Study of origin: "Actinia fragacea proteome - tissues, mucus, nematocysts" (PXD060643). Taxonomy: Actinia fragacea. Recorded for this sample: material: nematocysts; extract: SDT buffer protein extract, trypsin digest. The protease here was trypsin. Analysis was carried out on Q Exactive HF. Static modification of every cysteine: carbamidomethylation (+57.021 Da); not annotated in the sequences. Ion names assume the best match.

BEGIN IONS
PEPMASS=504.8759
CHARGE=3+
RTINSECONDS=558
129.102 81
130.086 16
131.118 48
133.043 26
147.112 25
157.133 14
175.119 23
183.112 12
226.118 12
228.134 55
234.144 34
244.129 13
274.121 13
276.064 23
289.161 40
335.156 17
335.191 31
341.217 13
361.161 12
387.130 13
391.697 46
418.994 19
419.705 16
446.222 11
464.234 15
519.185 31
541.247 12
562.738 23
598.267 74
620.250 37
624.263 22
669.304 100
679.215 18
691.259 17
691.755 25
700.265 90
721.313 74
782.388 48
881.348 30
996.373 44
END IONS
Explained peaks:
147.112,y1 +K
234.144,y2 +S
335.191,y3 +T
464.234,y4 +E
624.263,y5 +C
721.313,y6 +P
361.161,y6²⁺
881.348,y7 +C
996.373,y8 +D
562.738,y9²⁺ +K
620.250,y10²⁺ +D
700.265,y11²⁺ +C
274.121,b2 +LC
129.102,y1-H2O
130.086,y1-NH3
446.222,y4-H2O
691.259,y11-H2O²⁺
691.755,y11-NH3²⁺
244.129,internal DK
276.064,internal CD
387.130,internal PCE
519.185,internal CDKD
133.043,Imm-C(cam)
Potential peptides: {"LCDKDCPCETSK": "secure"}
Precursor error: +0.3 ppm | Cleavages seen: 11 of 11 | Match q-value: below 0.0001 | From protein: Sarcoplasmic reticulum histidine-rich calcium-binding protein-like (LOC116286863, A0A6P8H0V3) | Observed mass: 1511.606 Da
Likely co-fragmented peptide: AGVLAGHDNR/2 at m/z 505.26, with y1 175.119, b3 228.134, y2 289.161, b4 341.217, y4 541.247, y5 598.267, y6 669.304, y7 782.388